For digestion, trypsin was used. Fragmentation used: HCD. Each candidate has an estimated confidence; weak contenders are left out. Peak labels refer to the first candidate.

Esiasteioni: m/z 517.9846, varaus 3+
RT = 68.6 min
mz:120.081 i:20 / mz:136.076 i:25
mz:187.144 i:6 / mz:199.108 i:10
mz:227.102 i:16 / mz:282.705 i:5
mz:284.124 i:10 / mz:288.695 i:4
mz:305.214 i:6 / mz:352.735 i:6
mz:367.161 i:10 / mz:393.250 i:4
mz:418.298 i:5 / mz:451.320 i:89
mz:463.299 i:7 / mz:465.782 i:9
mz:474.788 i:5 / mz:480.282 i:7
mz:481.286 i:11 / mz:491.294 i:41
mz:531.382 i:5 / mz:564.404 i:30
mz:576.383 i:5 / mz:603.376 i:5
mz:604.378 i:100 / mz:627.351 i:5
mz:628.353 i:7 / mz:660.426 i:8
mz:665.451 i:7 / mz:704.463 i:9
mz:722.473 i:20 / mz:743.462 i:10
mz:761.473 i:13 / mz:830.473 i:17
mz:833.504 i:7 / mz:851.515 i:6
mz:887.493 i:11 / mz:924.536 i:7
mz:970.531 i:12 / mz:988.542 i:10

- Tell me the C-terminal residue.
  K, that is, lysine.

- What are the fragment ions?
  y1 +K(tmtpro) 451.320, y2 +L 564.404, y2²⁺ 282.705, y3 +T 665.451, y4 +G 722.473, y5 +E 851.515, y6²⁺ +P 474.788, b1 +(tmtpro)-W 491.294, b2 +L 604.378, b4 +PE 830.473, b5 +G 887.493, b6 +T 988.542, y4-H2O 704.463, y4-H2O²⁺ 352.735, y5-H2O 833.504, y6-H2O²⁺ 465.782, b6-H2O 970.531, a1 463.299, a2 576.383, internal PE-CO 199.108, internal PE 227.102, internal PEG 284.124, intact tag 305.214

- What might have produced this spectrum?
  (tmtpro)-WLPEGTLK(tmtpro)
Certainty: high, 99%
Next best: none in contention

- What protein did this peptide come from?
  Long-chain-fatty-acid--CoA ligase 6 (Acsl6, Q91WC3), residues 544 to 551.

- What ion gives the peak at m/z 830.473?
  m/z 830.473 is labelled b4, which refers to the first 4 residues (WLPE), charge 1+.